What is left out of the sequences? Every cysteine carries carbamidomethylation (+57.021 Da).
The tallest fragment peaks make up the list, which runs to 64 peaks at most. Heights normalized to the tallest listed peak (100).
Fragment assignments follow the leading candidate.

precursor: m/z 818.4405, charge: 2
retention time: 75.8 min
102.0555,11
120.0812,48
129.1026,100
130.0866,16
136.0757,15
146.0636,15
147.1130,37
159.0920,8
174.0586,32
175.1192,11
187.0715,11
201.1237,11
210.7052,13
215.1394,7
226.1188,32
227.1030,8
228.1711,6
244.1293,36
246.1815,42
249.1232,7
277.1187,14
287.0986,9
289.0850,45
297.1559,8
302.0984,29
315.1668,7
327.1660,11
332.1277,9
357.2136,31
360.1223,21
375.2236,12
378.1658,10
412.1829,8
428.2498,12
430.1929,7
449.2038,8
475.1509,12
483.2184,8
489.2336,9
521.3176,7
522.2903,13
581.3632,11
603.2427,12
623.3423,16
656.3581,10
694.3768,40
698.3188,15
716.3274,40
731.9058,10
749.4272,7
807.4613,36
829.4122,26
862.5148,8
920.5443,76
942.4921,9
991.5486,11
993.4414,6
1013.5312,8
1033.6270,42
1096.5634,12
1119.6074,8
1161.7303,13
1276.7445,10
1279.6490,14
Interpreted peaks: imm E (102.0555); imm F (120.0812); y1-H2O (129.1026); y1-NH3 (130.0866); a1 (146.0636); y1 (147.1130); b1 (174.0586); internal DA (187.0715); y2-H2O (228.1711); internal DK (244.1293); y2 (246.1815); internal TF (249.1232); internal FE (277.1187); b2 (289.0850); internal DAD (302.0984); internal ADK (315.1668); a3 (332.1277); y3-H2O (357.2136); b3 (360.1223); y3 (375.2236); internal TFE (378.1658); internal ADKI (428.2498); internal DADK (430.1929); internal ATFE (449.2038); b4 (475.1509); y4 (522.2903); y10^2 (581.3632); b5 (603.2427); y5 (623.3423); y6 (694.3768); b6-H2O (698.3188); b6 (716.3274); y13^2 (731.9058); y7 (807.4613); b7 (829.4122); y8 (920.5443); b8 (942.4921); b9 (1013.5312); y9 (1033.6270); b10-H2O (1096.5634); y10 (1161.7303); y11 (1276.7445)
Best candidate: [Acetyl]-MDADKILIATFEVK
Chance of being right: 0.99
Alternative assignments: n/a
Modified residues: acetylation on the N-terminus; Calculated monoisotopic mass: 1634.8589 Da; Intensity explained: 81%; Bond coverage: 13 of 13; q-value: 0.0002; Protein: Heat shock protein beta-6-like (LOC116303826, A0A6P8IQR8); Position in protein: 1-14

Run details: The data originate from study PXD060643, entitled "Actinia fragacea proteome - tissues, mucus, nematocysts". Material from Actinia fragacea was analysed. The sample: extract: SDT buffer protein extract, trypsin digest. Digestion was done with trypsin. Mass spectrometer Q Exactive HF, fragmentation HCD.